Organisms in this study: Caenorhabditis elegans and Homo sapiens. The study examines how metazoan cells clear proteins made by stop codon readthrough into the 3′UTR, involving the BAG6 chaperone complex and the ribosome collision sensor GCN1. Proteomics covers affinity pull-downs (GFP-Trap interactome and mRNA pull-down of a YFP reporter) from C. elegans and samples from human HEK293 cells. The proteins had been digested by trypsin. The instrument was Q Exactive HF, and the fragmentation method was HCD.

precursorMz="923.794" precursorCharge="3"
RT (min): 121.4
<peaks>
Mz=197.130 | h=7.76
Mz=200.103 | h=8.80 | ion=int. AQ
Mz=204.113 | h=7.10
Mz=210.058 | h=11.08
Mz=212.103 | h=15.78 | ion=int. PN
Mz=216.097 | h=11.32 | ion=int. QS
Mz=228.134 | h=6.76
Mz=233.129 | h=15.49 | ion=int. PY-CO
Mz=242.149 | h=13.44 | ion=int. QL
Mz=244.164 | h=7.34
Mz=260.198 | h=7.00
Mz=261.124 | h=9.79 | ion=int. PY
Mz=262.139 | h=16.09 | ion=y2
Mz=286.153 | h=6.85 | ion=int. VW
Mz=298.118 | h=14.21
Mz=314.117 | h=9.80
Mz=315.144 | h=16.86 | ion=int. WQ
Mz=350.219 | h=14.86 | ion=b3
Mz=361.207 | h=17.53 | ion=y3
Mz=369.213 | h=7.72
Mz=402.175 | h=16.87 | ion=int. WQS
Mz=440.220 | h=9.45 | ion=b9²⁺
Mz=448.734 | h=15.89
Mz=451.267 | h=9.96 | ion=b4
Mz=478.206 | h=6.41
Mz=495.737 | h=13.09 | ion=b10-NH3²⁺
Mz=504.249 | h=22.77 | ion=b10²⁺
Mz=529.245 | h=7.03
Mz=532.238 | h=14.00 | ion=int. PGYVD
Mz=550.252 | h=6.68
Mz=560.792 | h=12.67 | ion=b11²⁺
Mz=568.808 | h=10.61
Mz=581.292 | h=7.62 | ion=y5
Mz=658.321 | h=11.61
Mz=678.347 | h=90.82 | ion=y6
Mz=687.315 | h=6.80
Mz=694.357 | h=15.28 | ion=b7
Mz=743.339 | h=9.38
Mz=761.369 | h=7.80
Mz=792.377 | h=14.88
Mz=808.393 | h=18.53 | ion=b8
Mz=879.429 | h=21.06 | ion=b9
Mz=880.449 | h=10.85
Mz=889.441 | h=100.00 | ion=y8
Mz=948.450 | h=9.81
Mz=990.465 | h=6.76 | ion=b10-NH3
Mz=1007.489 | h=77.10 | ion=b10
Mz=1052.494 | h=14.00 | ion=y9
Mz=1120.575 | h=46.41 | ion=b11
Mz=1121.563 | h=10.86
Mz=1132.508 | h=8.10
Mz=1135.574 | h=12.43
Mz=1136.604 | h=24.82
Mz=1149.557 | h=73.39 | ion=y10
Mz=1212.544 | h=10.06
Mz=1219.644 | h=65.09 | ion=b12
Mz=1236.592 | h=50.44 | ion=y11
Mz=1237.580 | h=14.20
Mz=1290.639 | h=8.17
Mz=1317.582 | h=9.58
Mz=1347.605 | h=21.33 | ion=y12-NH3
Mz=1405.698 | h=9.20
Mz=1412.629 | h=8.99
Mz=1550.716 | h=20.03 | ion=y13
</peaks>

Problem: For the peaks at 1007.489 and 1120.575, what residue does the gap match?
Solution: The spacing of 113.086 matches leucine or isoleucine (L/I), whose residue mass is 113.084.

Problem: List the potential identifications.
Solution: VLHTGADNAQLVWQSPYPNPGYVDK (prob. 0.99)

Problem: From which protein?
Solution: Fibronectin type-III domain-containing protein (let-805, Q9UB28, Caenorhabditis elegans), residues 1508 to 1532.

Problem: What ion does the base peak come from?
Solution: That's y8 at m/z 889.441, in other words the last 8 residues (PNPGYVDK), charge 1+.

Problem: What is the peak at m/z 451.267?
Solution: The identity of the m/z 451.267 peak is b4: the first 4 residues (VLHT), charge 1+.